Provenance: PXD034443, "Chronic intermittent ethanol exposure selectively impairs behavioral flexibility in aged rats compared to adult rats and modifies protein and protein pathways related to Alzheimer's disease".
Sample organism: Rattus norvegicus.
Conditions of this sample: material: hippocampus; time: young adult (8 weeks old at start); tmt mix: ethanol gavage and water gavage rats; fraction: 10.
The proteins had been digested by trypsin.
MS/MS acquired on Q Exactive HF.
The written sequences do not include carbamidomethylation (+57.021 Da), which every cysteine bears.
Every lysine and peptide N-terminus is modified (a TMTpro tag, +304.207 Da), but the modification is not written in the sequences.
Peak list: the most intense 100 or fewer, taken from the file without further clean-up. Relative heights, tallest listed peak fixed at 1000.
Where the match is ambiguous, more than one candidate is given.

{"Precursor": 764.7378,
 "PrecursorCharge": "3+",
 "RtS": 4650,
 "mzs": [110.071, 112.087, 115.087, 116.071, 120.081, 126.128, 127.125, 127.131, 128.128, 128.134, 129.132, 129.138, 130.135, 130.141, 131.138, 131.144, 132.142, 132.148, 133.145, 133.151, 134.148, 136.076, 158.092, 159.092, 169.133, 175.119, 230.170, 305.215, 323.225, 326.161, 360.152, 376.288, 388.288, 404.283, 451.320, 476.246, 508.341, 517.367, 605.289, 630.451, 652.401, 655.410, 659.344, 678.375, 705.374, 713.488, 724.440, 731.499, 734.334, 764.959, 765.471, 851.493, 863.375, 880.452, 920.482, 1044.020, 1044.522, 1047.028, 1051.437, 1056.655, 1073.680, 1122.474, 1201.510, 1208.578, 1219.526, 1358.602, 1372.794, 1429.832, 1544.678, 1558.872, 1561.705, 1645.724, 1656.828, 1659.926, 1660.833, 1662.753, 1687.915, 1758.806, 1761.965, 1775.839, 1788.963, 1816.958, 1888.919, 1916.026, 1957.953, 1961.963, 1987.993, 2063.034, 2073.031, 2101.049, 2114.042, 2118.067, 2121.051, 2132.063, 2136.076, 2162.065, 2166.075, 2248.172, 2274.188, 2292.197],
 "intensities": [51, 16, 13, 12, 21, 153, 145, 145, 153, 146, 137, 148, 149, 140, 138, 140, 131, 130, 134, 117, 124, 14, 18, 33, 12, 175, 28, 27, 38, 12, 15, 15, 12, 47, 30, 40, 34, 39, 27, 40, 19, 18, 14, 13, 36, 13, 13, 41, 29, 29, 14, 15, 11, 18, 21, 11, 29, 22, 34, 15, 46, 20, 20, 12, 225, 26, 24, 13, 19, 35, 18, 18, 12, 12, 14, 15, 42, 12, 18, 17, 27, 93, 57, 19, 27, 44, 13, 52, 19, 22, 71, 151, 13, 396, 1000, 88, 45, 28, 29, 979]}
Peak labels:
- y1, 175.12
- y4, 476.25
- y5, 605.29
- y6, 734.33
- y7, 863.38
- y9, 1051.44
- y10, 1122.47
- y11, 1219.53
- y13, 1561.71
- y14, 1662.75
- y15, 1775.84
- y16, 1888.92
- b1, 404.28
- b2, 517.37
- b3, 630.45
- b4, 731.50
- b6, 1073.68
- b10, 1429.83
- b11, 1558.87
- b12, 1687.92
- b13, 1816.96
- b14, 1916.03
- b16, 2118.07
- y1-NH3, 158.09
- y3-NH3, 360.15
- y11-H2O, 1201.51
- y12-NH3, 1358.60
- y13-NH3, 1544.68
- y14-NH3, 1645.72
- y15-NH3, 1758.81
- b4-H2O, 713.49
- b6-NH3, 1056.66
- b16-NH3, 2101.05
- a1, 376.29
- a12, 1659.93
- a13, 1788.96
- prec, 2292.20
- Imm-R-NH3, 112.09
- Imm-W, 159.09
- cleaved tag, 305.22
- tag reporter, 126.13
- tag reporter, 127.13
- tag reporter, 127.13
- tag reporter, 128.13
- tag reporter, 128.13
- tag reporter, 129.13
- tag reporter, 129.14
- tag reporter, 130.14
- tag reporter, 130.14
- tag reporter, 131.14
- tag reporter, 131.14
- tag reporter, 132.14
- tag reporter, 132.15
- tag reporter, 133.15
- tag reporter, 133.15
- tag reporter, 134.15
Candidate: VLLTWRPAGMEEEVSDR - almost certain, 99%
Elemental formula: C94[13C]7H163N25[15N]2O31S; Mass error: +0.5 ppm; Backbone bonds with an ion: 13 of 16; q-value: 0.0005; Species: Rattus norvegicus; Neutral mass: 2291.192 Da; Order not fixed by the main ion series: W5-R6, G9-M10, S15-D16